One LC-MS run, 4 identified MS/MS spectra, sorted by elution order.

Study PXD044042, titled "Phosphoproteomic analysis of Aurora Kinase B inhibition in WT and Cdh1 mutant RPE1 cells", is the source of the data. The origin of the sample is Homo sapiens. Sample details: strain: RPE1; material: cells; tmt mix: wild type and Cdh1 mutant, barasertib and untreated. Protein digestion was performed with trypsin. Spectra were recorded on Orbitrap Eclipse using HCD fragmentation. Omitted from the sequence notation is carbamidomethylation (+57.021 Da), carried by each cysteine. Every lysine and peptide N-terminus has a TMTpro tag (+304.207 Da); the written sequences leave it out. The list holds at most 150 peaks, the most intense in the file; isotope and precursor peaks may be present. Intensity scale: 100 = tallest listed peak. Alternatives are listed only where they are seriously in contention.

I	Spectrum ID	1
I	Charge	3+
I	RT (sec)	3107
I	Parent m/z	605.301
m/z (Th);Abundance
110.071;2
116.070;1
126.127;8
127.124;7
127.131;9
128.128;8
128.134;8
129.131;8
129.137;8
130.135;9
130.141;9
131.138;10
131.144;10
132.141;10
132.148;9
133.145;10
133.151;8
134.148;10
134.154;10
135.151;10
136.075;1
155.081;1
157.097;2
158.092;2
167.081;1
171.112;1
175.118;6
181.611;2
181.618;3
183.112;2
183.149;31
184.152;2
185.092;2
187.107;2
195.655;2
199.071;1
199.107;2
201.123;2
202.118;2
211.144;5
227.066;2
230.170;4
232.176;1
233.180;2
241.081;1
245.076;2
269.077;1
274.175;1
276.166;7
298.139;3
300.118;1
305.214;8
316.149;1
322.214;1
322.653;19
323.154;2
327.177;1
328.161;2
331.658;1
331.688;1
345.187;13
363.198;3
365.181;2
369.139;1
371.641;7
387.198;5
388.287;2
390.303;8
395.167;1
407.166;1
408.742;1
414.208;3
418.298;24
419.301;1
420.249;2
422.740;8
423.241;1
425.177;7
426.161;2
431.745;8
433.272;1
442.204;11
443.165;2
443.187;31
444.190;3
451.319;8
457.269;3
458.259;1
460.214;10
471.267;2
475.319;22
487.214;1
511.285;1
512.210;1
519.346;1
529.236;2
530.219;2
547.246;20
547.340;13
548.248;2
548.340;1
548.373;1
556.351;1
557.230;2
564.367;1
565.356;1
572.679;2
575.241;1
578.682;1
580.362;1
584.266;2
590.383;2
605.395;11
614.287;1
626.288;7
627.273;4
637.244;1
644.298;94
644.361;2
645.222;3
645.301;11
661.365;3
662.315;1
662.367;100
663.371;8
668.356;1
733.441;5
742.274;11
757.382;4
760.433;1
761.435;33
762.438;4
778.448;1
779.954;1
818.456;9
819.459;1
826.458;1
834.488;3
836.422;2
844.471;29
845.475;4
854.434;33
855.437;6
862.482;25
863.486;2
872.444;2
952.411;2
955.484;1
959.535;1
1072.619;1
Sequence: IEDVTPIPSDS[Phospho]TR
Certainty: 95%
Protein's organism: Homo sapiens
Matched peaks:
126.127	reporter
127.124	reporter
127.131	reporter
128.128	reporter
128.134	reporter
129.131	reporter
129.137	reporter
130.135	reporter
130.141	reporter
131.138	reporter
131.144	reporter
132.141	reporter
132.148	reporter
133.145	reporter
133.151	reporter
134.148	reporter
134.154	reporter
135.151	reporter
157.097	PS-CO internal
158.092	y1-NH3
167.081	PS-H2O internal
171.112	TP-CO internal
175.118	y1
183.112	VT-H2O internal
183.149	PI-CO internal
184.152	PI-CO internal 13C
185.092	PS internal
199.107	TP internal
201.123	VT internal
211.144	PI internal
227.066	ED-H2O internal
245.076	ED internal
276.166	y2
298.139	DVT-H2O internal
300.118	PSD internal
305.214	whole tag
316.149	DVT internal
322.653	y6-H3PO4++
323.154	y6-H3PO4++ 13C
345.187	y3-H3PO4
371.641	y6++
390.303	a1
418.298	b1
419.301	b1 13C
443.165	y3
460.214	y4-H3PO4
519.346	a2
547.246	y5-H3PO4
547.340	b2
548.248	y5-H3PO4 13C
548.340	b2 13C
644.298	y6-H3PO4
644.361	b3-H2O
645.222	y5
645.301	y6-H3PO4 13C
662.367	b3
663.371	b3 13C
733.441	a4
742.274	y6
757.382	y7-H3PO4
761.435	b4
762.438	b4 13C
834.488	a5
844.471	b5-H2O
845.475	b5-H2O 13C
854.434	y8-H3PO4
855.437	y8-H3PO4 13C
862.482	b5
863.486	b5 13C
952.411	y8
955.484	y9-H3PO4
959.535	b6
1072.619	b7

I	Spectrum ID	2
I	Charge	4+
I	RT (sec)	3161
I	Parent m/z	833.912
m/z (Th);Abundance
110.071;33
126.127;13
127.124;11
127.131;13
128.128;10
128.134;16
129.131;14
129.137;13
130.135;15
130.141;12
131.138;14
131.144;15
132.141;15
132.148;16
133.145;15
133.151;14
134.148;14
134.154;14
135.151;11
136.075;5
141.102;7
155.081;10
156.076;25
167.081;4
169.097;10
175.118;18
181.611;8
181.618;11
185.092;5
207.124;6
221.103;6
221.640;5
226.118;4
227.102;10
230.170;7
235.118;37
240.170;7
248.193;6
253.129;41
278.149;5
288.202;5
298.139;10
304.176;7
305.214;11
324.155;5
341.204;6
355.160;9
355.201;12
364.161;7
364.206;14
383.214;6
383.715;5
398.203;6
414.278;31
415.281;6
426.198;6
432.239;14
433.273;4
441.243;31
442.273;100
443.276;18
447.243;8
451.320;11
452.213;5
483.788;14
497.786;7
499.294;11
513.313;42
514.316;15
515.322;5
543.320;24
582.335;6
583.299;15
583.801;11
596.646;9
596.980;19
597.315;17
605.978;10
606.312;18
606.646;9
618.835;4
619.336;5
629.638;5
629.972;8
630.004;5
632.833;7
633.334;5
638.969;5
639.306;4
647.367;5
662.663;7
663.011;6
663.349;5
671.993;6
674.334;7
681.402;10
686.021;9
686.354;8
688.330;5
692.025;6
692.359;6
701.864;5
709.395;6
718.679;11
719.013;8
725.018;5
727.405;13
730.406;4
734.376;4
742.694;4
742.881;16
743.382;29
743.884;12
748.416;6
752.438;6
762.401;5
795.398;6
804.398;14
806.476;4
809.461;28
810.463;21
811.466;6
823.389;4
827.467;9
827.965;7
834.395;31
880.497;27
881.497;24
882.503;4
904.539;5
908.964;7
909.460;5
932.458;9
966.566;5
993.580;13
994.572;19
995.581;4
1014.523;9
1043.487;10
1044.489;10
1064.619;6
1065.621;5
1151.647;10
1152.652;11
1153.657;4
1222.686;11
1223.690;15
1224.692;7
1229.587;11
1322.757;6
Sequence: HPPEQTNGVHT[Phospho]PPHVASALAGAVS[Phospho]PGALR
Certainty: 99%
Protein's organism: Homo sapiens
Matched peaks:
110.071	immonium H
126.127	reporter
127.124	reporter
127.131	reporter
128.128	reporter
128.134	reporter
129.131	reporter
129.137	reporter
130.135	reporter
130.141	reporter
131.138	reporter
131.144	reporter
132.141	reporter
132.148	reporter
133.145	reporter
133.151	reporter
134.148	reporter
134.154	reporter
135.151	reporter
175.118	y1
221.640	b1++
226.118	PGA internal
288.202	y2
305.214	whole tag
324.155	PPE internal
341.204	y7-H3PO4++
355.160	PEQ internal
383.214	b4++
383.715	b4++ 13C
414.278	a1
415.281	a1 13C
442.273	b1
443.276	b1 13C
447.243	b5++
452.213	PPEQ internal
513.313	y5
514.316	y5 13C
515.322	y5 13C2
582.335	y6-H3PO4
583.299	b8++
583.801	b8++ 13C
632.833	b9++
633.334	b9++ 13C
681.402	y7-H3PO4
701.864	y15-NH3++
742.881	b11-H3PO4++
743.382	b11-H3PO4++ 13C
743.884	b11-H3PO4++ 13C2
752.438	y8-H3PO4
809.461	y9-H3PO4
810.463	y9-H3PO4 13C
811.466	y9-H3PO4 13C2
880.497	y10-H3PO4
881.497	y10-H3PO4 13C
882.503	y10-H3PO4 13C2
993.580	y11-H3PO4
1064.619	y12-H3PO4
1065.621	y12-H3PO4 13C
1151.647	y13-H3PO4
1152.652	y13-H3PO4 13C
1153.657	y13-H3PO4 13C2
1222.686	y14-H3PO4
1223.690	y14-H3PO4 13C
1224.692	y14-H3PO4 13C2

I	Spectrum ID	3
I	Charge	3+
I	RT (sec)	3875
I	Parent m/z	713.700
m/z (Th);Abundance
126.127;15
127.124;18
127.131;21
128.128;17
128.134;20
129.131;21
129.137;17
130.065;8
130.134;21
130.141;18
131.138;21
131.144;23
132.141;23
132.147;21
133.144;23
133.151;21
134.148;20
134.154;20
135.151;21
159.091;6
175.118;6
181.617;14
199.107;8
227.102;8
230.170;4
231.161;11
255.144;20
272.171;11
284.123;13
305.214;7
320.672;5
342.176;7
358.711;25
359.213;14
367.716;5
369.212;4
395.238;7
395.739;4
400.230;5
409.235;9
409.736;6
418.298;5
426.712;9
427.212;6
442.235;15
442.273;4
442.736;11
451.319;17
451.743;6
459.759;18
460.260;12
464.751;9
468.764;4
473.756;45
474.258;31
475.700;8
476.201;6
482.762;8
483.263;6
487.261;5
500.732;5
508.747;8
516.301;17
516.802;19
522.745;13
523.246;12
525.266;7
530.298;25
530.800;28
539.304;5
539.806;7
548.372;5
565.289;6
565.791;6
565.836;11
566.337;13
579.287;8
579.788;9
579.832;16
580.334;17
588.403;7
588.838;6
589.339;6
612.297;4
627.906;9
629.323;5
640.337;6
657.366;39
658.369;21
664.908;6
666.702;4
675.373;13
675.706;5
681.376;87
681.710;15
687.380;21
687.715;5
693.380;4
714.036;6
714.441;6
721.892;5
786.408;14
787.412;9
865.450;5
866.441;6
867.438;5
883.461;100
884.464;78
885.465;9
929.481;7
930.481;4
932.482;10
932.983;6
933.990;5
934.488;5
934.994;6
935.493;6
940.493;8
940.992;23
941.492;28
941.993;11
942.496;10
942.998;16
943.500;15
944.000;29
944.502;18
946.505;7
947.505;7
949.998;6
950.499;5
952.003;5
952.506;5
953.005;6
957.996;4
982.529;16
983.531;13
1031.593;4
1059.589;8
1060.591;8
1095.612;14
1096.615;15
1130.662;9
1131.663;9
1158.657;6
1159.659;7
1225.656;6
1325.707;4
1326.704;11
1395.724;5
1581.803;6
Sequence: RWS[Phospho]TELVPEGLQSPR
Certainty: 95%
Protein's organism: Homo sapiens
Matched peaks:
126.127	reporter
127.124	reporter
127.131	reporter
128.128	reporter
128.134	reporter
129.131	reporter
129.137	reporter
130.134	reporter
130.141	reporter
131.138	reporter
131.144	reporter
132.141	reporter
132.147	reporter
133.144	reporter
133.151	reporter
134.148	reporter
134.154	reporter
135.151	reporter
159.091	immonium W
175.118	y1
199.107	PE-CO internal
227.102	PE internal
231.161	b1++
255.144	y2-NH3
272.171	y2
284.123	PEG internal
305.214	whole tag
320.672	y6-NH3++
342.176	y3-NH3
358.711	b3-H3PO4++
359.213	b3-H3PO4++ 13C
409.235	b4-H3PO4++
409.736	b4-H3PO4++ 13C
442.235	y8++
442.736	y8++ 13C
473.756	b5-H3PO4++
474.258	b5-H3PO4++ 13C
482.762	y9-H2O++
483.263	y9-H2O++ 13C
487.261	y4
522.745	b5++
523.246	b5++ 13C
525.266	PEGLQ internal
530.298	b6-H3PO4++
530.800	b6-H3PO4++ 13C
539.304	y10-H2O++
539.806	y10-H2O++ 13C
579.287	b6++
579.788	b6++ 13C
579.832	b7-H3PO4++
580.334	b7-H3PO4++ 13C
612.297	PEGLQS internal
640.337	y6-NH3
657.366	y6
658.369	y6 13C
786.408	y7
787.412	y7 13C
865.450	y8-H2O
866.441	y8-NH3
867.438	y8-NH3 13C
883.461	y8
884.464	y8 13C
885.465	y8 13C2
946.505	b5-H3PO4
947.505	b5-H3PO4 13C
982.529	y9
983.531	y9 13C
1059.589	b6-H3PO4
1060.591	b6-H3PO4 13C
1095.612	y10
1096.615	y10 13C
1158.657	b7-H3PO4
1159.659	b7-H3PO4 13C
1325.707	y12

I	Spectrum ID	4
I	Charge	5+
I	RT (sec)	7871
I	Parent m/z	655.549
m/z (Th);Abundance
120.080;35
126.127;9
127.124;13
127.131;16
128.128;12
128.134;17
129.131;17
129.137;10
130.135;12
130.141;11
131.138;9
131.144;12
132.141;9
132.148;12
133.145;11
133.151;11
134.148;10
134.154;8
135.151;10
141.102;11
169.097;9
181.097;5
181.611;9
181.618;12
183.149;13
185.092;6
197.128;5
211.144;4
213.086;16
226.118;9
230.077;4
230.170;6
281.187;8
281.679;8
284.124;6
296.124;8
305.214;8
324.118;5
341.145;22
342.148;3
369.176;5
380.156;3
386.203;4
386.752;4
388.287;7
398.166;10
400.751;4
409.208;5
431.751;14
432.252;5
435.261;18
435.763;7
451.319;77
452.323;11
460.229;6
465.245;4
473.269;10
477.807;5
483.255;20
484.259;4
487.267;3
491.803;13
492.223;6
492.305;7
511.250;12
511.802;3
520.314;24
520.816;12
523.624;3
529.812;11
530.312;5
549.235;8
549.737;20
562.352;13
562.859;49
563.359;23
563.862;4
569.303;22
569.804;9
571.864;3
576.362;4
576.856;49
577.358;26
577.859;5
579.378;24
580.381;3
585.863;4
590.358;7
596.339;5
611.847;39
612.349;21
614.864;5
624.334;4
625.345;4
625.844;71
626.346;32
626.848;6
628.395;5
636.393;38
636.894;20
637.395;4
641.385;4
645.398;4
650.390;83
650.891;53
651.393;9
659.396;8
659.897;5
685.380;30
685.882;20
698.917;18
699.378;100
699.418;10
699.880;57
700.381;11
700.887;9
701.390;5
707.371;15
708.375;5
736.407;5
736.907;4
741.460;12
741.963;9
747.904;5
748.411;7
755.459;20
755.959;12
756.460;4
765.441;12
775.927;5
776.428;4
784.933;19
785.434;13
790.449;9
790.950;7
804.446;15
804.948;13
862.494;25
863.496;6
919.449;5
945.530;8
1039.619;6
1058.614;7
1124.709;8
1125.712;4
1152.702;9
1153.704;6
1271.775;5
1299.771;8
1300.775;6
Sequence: ERPIS[Phospho]LGIFPLPAGDGLLT[Phospho]PDAQK
Certainty: 99%
Protein's organism: Homo sapiens
Matched peaks:
120.080	immonium F
126.127	reporter
127.124	reporter
127.131	reporter
128.128	reporter
128.134	reporter
129.131	reporter
129.137	reporter
130.135	reporter
130.141	reporter
131.138	reporter
131.144	reporter
132.141	reporter
132.148	reporter
133.145	reporter
133.151	reporter
134.148	reporter
134.154	reporter
135.151	reporter
141.102	PA-CO internal
169.097	PA internal
183.149	PI-CO internal
185.092	PD-CO internal
211.144	PI internal
213.086	PD internal
226.118	PAG internal
230.077	GDG internal
281.679	y2-NH3++
284.124	PDA internal
305.214	whole tag
341.145	PAGD internal
342.148	PAGD internal 13C
398.166	PAGDG internal
400.751	b4++
431.751	y5++
432.252	y5++ 13C
435.261	b5-H3PO4++
435.763	b5-H3PO4++ 13C
451.319	y1
452.323	y1 13C
473.269	y6-H3PO4++
491.803	b6-H3PO4++
492.305	b6-H3PO4++ 13C
511.250	PAGDGL internal
520.314	b7-H3PO4++
520.816	b7-H3PO4++ 13C
529.812	y7-H3PO4++
530.312	y7-H3PO4++ 13C
569.303	b7++
569.804	b7++ 13C
576.856	b8-H3PO4++
577.358	b8-H3PO4++ 13C
577.859	b8-H3PO4++ 13C2
579.378	y2
580.381	y2 13C
590.358	b2
614.864	y9-H3PO4++
625.844	b8++
626.346	b8++ 13C
626.848	b8++ 13C2
650.390	b9-H3PO4++
650.891	b9-H3PO4++ 13C
651.393	b9-H3PO4++ 13C2
698.917	b10-H3PO4++
699.378	b9++
699.418	b10-H3PO4++ 13C
699.880	b9++ 13C
700.381	b9++ 13C2
700.887	b9++ 13C3
736.407	y12-H3PO4++
736.907	y12-H3PO4++ 13C
747.904	b10++
748.411	y4-NH3
755.459	b11-H3PO4++
755.959	b11-H3PO4++ 13C
756.460	b11-H3PO4++ 13C2
765.441	y4
784.933	y13-H3PO4++
785.434	y13-H3PO4++ 13C
804.446	b11++
804.948	b11++ 13C
862.494	y5
863.496	y5 13C
945.530	y6-H3PO4
1039.619	b7-H3PO4
1058.614	y7-H3PO4
1152.702	b8-H3PO4
1153.704	b8-H3PO4 13C
1299.771	b9-H3PO4
1300.775	b9-H3PO4 13C